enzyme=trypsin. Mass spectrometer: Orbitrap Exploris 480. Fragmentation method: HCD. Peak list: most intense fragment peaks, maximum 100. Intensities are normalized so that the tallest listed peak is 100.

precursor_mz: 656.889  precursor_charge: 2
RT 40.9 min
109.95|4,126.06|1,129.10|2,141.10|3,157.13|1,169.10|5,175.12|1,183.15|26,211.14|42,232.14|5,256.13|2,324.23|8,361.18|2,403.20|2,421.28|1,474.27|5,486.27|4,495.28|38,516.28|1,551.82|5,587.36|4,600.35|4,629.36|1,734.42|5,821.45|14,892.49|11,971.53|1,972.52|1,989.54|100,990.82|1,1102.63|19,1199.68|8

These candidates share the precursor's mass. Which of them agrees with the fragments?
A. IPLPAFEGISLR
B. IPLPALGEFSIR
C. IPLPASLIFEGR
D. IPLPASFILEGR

D

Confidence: very strong
Explained peaks:
ion	m/z
internal-PA-CO	141.10
internal-PA	169.10
y1	175.12
a2	183.15
b2	211.14
y2	232.14
internal-PAS	256.13
b3	324.23
y3	361.18
internal-PASF	403.20
b4	421.28
y4	474.27
y9-H2O(2+)	486.27
y9(2+)	495.28
internal-PASFI	516.28
y10(2+)	551.82
y5	587.36
y11(2+)	600.35
y6	734.42
y7	821.45
y8	892.49
y9-H2O	971.53
y9-NH3	972.52
y9	989.54
y10	1102.63
y11	1199.68